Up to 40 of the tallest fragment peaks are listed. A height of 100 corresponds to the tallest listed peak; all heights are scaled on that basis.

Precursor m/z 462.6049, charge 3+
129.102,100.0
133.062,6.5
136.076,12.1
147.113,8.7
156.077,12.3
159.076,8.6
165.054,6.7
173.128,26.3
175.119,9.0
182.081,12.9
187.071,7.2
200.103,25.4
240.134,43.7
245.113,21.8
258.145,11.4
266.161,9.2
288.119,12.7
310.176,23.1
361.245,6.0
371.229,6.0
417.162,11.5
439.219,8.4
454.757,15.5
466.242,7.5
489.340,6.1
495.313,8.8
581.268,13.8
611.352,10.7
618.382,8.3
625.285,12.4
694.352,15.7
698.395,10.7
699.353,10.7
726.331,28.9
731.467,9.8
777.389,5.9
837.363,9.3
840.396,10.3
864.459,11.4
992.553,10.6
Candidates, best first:
#1 KHKKGIIDRQY | 99%
Modifications: none; Elemental formula: C62H104N20O16; Theoretical neutral mass: 1384.7939 Da; Share of listed intensity explained: 16%; Backbone bonds with an ion: 7 of 10; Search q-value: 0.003; Protein: Very long-chain specific acyl-CoA dehydrogenase, mitochondrial (acdh-12, Q19057); Protein's organism: Caenorhabditis elegans; Cleavage: one end was not made by the enzyme; Order not fixed by the main ion series: K1-H2, G5-I6, R9-Q10
What each peak is:
129.102,100.0 unassigned
133.062,6.5 unassigned
136.076,12.1 Y immonium
147.113,8.7 unassigned
156.077,12.3 unassigned
159.076,8.6 unassigned
165.054,6.7 unassigned
173.128,26.3 unassigned
175.119,9.0 unassigned
182.081,12.9 y1
187.071,7.2 unassigned
200.103,25.4 unassigned
240.134,43.7 unassigned
245.113,21.8 unassigned
258.145,11.4 unassigned
266.161,9.2 b2
288.119,12.7 unassigned
310.176,23.1 unassigned
361.245,6.0 unassigned
371.229,6.0 unassigned
417.162,11.5 unassigned
439.219,8.4 unassigned
454.757,15.5 unassigned
466.242,7.5 y3
489.340,6.1 unassigned
495.313,8.8 unassigned
581.268,13.8 y4
611.352,10.7 unassigned
618.382,8.3 unassigned
625.285,12.4 unassigned
694.352,15.7 y5
698.395,10.7 unassigned
699.353,10.7 unassigned
726.331,28.9 unassigned
731.467,9.8 unassigned
777.389,5.9 unassigned
837.363,9.3 unassigned
840.396,10.3 unassigned
864.459,11.4 y7
992.553,10.6 y8

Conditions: Species sampled: Caenorhabditis elegans. Recorded for this sample: strain: syp-4::ha(ie29); gfp::cosa-1(meIs8); genotype: HA-tagged SYP-4, GFP-tagged COSA-1; material: meiotic nuclei from germline; time: young adult (48 hours after L1); medium: peptone-enriched nematode growth medium with E. coli OP50; treatment: bait: anti-HA antibody (SYP-4::HA); extract: anti-HA immunoprecipitation, in-gel digestion. Protein cleavage by chymotrypsin.